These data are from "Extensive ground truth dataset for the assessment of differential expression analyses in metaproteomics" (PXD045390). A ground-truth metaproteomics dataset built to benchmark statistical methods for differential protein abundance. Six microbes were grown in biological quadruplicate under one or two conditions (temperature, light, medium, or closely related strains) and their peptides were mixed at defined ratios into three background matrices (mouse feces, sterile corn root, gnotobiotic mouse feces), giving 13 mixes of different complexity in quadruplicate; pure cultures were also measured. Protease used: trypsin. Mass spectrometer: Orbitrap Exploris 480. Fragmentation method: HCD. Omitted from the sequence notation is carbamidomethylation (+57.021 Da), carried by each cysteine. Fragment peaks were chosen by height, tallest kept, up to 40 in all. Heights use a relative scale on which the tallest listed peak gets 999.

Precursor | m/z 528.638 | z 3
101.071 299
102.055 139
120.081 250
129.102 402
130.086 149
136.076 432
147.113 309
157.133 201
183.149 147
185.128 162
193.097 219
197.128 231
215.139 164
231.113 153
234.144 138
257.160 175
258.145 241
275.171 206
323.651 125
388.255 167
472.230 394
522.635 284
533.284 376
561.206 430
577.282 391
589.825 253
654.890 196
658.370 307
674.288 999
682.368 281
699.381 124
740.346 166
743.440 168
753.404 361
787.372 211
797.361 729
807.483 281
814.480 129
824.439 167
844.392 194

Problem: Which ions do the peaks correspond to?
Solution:
- 101.071: a1
- 120.081: Imm-F
- 129.102: y1-H2O
- 130.086: y1-NH3
- 147.113: y1
- 157.133: internal LA-CO
- 185.128: internal LA
- 257.160: y2-H2O
- 258.145: y2-NH3
- 275.171: y2
- 388.255: y3
- 472.230: b4-NH3
- 522.635: parent-H2O+++
- 533.284: b10-H2O++
- 589.825: b11-H2O++
- 654.890: y12++
- 682.368: b6-NH3
- 743.440: y6
- 753.404: b7-NH3
- 814.480: y7
- 824.439: b8-NH3

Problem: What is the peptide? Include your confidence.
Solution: {"QFGRPLAANQLIQK": "99%"}